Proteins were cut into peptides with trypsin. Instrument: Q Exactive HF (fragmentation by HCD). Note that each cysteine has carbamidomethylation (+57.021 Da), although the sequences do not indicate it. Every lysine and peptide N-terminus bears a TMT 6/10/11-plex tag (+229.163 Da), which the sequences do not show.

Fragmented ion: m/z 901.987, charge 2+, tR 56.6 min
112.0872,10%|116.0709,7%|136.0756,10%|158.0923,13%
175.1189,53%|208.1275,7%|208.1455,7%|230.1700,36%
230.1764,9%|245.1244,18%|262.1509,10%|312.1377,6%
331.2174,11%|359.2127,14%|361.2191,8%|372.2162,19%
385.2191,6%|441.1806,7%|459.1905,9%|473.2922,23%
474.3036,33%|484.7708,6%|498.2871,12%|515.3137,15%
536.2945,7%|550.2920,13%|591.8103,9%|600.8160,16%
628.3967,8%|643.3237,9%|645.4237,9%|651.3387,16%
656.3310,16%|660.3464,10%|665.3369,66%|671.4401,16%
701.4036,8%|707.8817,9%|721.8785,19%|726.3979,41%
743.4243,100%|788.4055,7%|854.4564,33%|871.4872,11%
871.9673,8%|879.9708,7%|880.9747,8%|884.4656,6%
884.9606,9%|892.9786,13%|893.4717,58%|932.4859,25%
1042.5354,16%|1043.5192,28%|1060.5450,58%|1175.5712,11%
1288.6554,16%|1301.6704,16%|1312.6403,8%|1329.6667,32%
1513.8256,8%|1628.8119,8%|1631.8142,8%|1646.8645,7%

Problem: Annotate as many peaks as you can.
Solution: 743.4243 = b4, 665.3369 = b9(2+), 893.4717 = p-NH3(2+), 1060.5450 = y9, 175.1189 = y1, 726.3979 = b4-NH3, 230.1700 = tag ion, 474.3036 = y4, 854.4564 = b5-NH3, 1329.6667 = b9, 1043.5192 = y9-NH3, 932.4859 = y8, 721.8785 = b10(2+), 245.1244 = y2-NH3, 1288.6554 = y11, 600.8160 = b8(2+), 1042.5354 = y9-H2O, 1301.6704 = a9, 656.3310 = b9-H2O(2+), 515.3137 = b2, 359.2127 = b1, 158.0923 = y1-NH3, 892.9786 = p-H2O(2+), 550.2920 = b7(2+), 498.2871 = b2-NH3, 871.4872 = b5, 1175.5712 = y10, 331.2174 = a1, 112.0872 = imm R-NH3, 262.1509 = y2, 591.8103 = b8-H2O(2+), 459.1905 = internal PMTE, 628.3967 = b3, 1312.6403 = b9-NH3, 361.2191 = y3, 484.7708 = b6(2+), 385.2191 = internal RLD

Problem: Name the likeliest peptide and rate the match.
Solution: ERLDQPMTEIVSR
Est. probability: 0.99

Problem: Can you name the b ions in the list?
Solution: b1, b2, b3, b4, b5, b6, b7, b8, b9 and b10.

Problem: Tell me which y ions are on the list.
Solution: y1, y2, y3, y4, y8, y9, y10 and y11.

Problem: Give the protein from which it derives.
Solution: Ubiquitin-like modifier-activating enzyme 1 (UBA1, P22314), residues 1009 to 1021.

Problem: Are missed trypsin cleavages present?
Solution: The number of missed sites is 1: after R2.